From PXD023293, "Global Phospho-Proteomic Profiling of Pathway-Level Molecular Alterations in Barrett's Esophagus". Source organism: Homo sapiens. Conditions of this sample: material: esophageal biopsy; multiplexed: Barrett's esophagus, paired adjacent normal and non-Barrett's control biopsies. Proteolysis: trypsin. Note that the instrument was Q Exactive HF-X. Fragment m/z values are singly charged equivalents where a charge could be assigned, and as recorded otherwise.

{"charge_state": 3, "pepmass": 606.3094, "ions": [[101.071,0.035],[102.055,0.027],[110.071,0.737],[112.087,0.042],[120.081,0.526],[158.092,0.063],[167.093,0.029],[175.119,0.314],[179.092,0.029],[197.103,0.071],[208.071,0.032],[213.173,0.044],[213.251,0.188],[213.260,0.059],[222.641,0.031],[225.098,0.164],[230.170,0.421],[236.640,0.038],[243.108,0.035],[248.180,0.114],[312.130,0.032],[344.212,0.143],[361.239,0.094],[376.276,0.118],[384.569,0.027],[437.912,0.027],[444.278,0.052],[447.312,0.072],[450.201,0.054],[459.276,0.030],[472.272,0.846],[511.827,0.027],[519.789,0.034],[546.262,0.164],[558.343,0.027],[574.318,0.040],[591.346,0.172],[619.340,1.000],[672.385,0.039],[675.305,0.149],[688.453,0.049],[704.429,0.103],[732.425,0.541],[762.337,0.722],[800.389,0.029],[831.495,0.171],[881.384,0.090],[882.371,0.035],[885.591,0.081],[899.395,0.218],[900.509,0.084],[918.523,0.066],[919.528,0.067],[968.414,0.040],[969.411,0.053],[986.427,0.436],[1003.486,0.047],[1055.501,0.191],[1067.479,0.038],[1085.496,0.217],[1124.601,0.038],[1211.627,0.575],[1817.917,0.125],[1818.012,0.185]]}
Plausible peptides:
1. (+229.16)-NQFIVSHSENQER, almost certain, 99%
Modified residues: a TMT 6/10/11-plex tag on the N-terminus | Theoretical neutral mass: 1815.9067 Da | Precursor error: -0.2 ppm | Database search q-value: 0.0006 | Source protein: Exophilin-5 (EXPH5, Q8NEV8) | Protein's organism: Homo sapiens | Residues whose order the peaks leave open: N10-E12
Marked peaks: 175.119: y1, 546.262: y4, 675.305: y5, 762.337: y6, 899.395: y7, 450.201: y7^2+, 986.427: y8, 1085.496: y9, 344.212: b1, 472.272: b2, 619.340: b3, 732.425: b4, 831.495: b5, 918.523: b6, 158.092: y1-NH3, 881.384: y7-H2O, 882.371: y7-NH3, 968.414: y8-H2O, 1067.479: y9-H2O, 900.509: b6-H2O, 1124.601: b8-H2O, 444.278: a2, 591.346: a3, 704.429: a4, 197.103: int. SH-CO, 225.098: int. SH, 243.108: int. NQ, 312.130: int. SHS, 101.071: imm Q, 102.055: imm E, 110.071: imm H, 112.087: imm R-NH3, 120.081: imm F, 230.170: tag ion, 919.528: b6 iso1